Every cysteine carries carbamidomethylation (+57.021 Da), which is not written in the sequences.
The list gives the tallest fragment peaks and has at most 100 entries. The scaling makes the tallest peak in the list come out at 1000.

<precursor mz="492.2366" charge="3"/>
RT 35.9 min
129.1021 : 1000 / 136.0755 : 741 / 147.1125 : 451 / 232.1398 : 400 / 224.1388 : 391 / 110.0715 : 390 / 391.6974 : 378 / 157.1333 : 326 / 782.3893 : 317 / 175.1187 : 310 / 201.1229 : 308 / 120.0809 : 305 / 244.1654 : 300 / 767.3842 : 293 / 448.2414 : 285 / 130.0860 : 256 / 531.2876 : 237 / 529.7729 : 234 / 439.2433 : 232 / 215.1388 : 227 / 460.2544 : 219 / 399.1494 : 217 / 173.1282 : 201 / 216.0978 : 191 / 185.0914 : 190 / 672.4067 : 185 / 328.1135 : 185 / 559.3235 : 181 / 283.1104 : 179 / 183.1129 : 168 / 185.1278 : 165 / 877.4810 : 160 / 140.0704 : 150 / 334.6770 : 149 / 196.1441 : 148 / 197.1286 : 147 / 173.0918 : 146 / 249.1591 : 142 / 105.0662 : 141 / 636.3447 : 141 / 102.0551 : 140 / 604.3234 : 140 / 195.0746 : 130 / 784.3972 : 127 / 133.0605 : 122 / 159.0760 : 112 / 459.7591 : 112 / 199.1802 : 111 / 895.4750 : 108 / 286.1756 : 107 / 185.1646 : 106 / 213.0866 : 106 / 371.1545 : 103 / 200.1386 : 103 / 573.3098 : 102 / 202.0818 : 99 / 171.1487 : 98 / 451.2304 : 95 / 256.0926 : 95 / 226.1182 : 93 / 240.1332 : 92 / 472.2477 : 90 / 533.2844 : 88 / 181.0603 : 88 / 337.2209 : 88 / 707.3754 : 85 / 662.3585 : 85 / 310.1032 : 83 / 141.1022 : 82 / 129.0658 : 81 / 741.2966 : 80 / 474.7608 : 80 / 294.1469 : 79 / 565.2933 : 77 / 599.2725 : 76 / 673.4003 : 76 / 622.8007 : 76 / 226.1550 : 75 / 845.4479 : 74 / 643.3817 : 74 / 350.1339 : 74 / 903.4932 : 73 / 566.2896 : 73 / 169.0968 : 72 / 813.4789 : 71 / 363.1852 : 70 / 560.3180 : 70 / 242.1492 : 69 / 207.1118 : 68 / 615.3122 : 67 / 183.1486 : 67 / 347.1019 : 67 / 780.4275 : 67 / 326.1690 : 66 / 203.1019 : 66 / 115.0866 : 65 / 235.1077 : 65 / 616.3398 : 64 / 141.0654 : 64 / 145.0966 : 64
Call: ETDAYLGGHAIDGR (prob. 0.99)
Chemical formula: C62H95N19O23 | Bond coverage: 11 of 13 | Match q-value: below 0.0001 | Source protein: Fatty acid synthase (100121447, A0A7M7GC03) | Residues: 891-904 | Taxon: Nasonia vitripennis | Observed mass: 1473.688 Da
Peak annotations: [(102.0551, "a(1)"), (110.0715, "imm. H"), (136.0755, "imm. Y"), (175.1187, "y(1)"), (203.1019, "a(2)"), (213.0866, "b(2)-H2O"), (232.1398, "y(2)"), (326.1690, "y(6)-NH3++"), (328.1135, "b(3)-H2O"), (334.6770, "y(6)++"), (350.1339, "internal DAY"), (363.1852, "y(7)++"), (391.6974, "y(8)++"), (399.1494, "b(4)-H2O"), (448.2414, "y(9)++"), (460.2544, "y(4)"), (529.7729, "y(10)++"), (531.2876, "y(5)"), (565.2933, "y(11)++"), (622.8007, "y(12)++"), (782.3893, "y(8)"), (895.4750, "y(9)")]

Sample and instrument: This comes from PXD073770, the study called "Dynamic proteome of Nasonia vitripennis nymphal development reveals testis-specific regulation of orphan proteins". Source organism: Nasonia vitripennis. Enzymatic digestion was performed using trypsin. The spectra were recorded on Q Exactive HF.